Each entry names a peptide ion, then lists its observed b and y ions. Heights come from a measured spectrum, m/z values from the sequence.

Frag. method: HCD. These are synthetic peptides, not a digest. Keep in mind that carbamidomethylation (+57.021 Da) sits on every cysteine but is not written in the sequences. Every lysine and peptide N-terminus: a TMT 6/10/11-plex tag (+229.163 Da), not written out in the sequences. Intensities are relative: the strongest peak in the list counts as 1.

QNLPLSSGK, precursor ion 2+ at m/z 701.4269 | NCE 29
358.23/0.24 "b(1)";
376.28/0.03 "y(1)";
433.30/0.06 "y(2)";
472.27/0.21 "b(2)";
520.33/0.08 "y(3)";
585.36/0.81 "b(3)";
607.36/0.15 "y(4)";
682.41/0.02 "b(4)";
720.45/0.05 "y(5)";
795.49/0.10 "b(5)";
817.50/1.00 "y(6)";
882.52/0.05 "b(6)";
930.58/0.13 "y(7)";
969.56/0.04 "b(7)";
1026.58/0.02 "b(8)";
1044.63/0.25 "y(8)"

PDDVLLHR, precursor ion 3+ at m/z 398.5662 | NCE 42
156.59/0.05 "y(2)^2";
175.12/0.45 "y(1)";
213.13/0.01 "y(3)^2";
312.18/0.23 "y(2)";
425.26/0.27 "y(3)";
442.25/0.31 "b(2)";
538.35/0.12 "y(4)";
557.28/1.00 "b(3)";
656.35/0.06 "b(4)"

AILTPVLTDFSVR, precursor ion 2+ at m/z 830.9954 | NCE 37
175.12/0.32 "y(1)";
274.19/0.04 "y(2)";
301.21/0.79 "b(1)";
361.22/0.05 "y(3)";
414.29/0.75 "b(2)";
508.29/1.00 "y(4)";
527.38/0.63 "b(3)";
623.31/0.06 "y(5)";
628.42/0.66 "b(4)";
724.36/0.05 "y(6)";
824.54/0.25 "b(6)";
837.45/0.07 "y(7)";
936.51/0.04 "y(8)";
937.63/0.09 "b(7)";
1033.57/0.67 "y(9)";
1038.68/0.02 "b(8)";
1134.62/0.30 "y(10)";
1153.70/0.16 "b(9)";
1247.70/0.34 "y(11)";
1300.77/0.02 "b(10)";
1360.78/0.22 "y(12)";
1387.80/0.03 "b(11)";
1486.87/0.04 "b(12)"

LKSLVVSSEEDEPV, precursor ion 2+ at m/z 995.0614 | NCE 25
215.14/0.26 "y(2)";
343.25/0.01 "b(1)";
344.18/0.01 "y(3)";
636.92/0.01 "b(8)^2";
700.51/0.02 "b(2)";
701.44/0.04 "b(9)^2";
765.96/0.09 "b(10)^2";
823.47/0.27 "b(11)^2";
888.00/1.00 "b(12)^2";
891.36/0.01 "y(8)";
900.63/0.01 "b(4)";
936.52/0.08 "b(13)^2";
999.70/0.03 "b(5)";
1098.77/0.04 "b(6)";
1185.80/0.02 "b(7)";
1401.87/0.02 "b(9)";
1645.94/0.02 "b(11)";
1774.98/0.05 "b(12)"

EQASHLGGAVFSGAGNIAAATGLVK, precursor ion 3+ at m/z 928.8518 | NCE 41
359.21/0.07 "b(1)";
376.28/0.59 "y(1)";
391.70/0.60 "b(5)^2";
448.25/0.19 "b(6)^2";
475.34/0.28 "y(2)";
476.76/0.26 "b(7)^2";
487.27/0.11 "b(2)";
505.27/0.93 "b(8)^2";
540.79/1.00 "b(9)^2";
558.31/0.16 "b(3)";
588.43/0.08 "y(3)";
590.32/0.36 "b(10)^2";
645.34/0.46 "b(4)";
645.45/0.22 "y(4)";
663.85/0.08 "b(11)^2";
707.37/0.05 "b(12)^2";
735.88/0.07 "b(13)^2";
746.50/0.21 "y(5)";
771.40/0.06 "b(14)^2";
782.40/0.37 "b(5)";
799.91/0.04 "b(15)^2";
817.53/0.17 "y(6)";
856.93/0.05 "b(16)^2";
888.57/0.16 "y(7)";
895.48/0.14 "b(6)";
913.47/0.03 "b(17)^2";
952.50/0.06 "b(7)";
959.61/0.19 "y(8)";
1009.53/0.09 "b(8)";
1072.69/0.02 "y(9)";
1080.56/0.12 "b(9)";
1179.63/0.07 "b(10)";
1326.70/0.02 "b(11)";
1458.85/0.01 "y(14)"

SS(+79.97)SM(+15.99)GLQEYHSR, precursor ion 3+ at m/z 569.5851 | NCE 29
175.12/0.14 "y(1)";
200.11/0.07 "y(3)^2";
262.15/0.30 "y(2)";
281.64/0.10 "y(4)^2";
346.16/0.08 "y(5)^2";
399.21/0.35 "y(3)";
410.19/0.20 "y(6)^2";
466.73/0.12 "y(7)^2";
495.24/0.19 "y(8)^2";
562.27/0.52 "y(4)";
571.23/0.12 "b(3)";
612.28/0.07 "y(10)^2";
691.32/0.82 "y(5)";
718.27/0.14 "b(4)";
723.30/0.06 "b(10)^2";
775.29/0.82 "b(5)";
819.37/1.00 "y(6)";
888.37/0.23 "b(6)";
932.46/0.06 "y(7)";
989.48/0.11 "y(8)"